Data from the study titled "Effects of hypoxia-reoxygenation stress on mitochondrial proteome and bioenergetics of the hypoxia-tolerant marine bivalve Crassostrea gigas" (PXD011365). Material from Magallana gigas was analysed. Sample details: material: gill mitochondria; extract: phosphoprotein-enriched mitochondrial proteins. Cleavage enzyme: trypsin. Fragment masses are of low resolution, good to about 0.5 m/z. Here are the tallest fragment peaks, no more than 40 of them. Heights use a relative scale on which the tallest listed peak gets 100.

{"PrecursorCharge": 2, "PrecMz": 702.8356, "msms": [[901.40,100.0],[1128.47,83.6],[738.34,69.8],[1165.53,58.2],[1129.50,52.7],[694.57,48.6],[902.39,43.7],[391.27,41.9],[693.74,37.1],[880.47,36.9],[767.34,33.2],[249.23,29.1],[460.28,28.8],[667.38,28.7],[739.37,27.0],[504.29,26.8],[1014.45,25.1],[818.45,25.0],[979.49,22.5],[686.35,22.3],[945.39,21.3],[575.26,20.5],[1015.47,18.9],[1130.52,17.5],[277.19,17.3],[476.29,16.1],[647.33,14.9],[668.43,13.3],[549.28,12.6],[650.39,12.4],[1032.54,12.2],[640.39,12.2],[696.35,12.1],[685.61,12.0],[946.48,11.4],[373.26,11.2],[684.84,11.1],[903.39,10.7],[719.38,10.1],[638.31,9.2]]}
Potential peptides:
1. YINLYYDSPEK (confidence 99%)
PTMs: none
Formula: C66H93N13O21
Calculated monoisotopic mass: 1403.6609 Da
Mass error: -3.0 ppm
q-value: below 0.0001
Neutral mass: 1403.657 Da
Fragment annotation: a2 at 249.23; b2 at 277.19; y3 at 373.26; b3 at 391.27; y4 at 460.28; a4 at 476.29; b4 at 504.29; y5 at 575.26; b5-17 at 650.39; b5 at 667.38; b5+i at 668.43; precursor-18^2 at 693.74; y6 at 738.34; y6+i at 739.37; y7 at 901.40; y7+i at 902.39; b7 at 945.39; b7+i at 946.48; y8 at 1014.45; b8 at 1032.54; y9 at 1128.47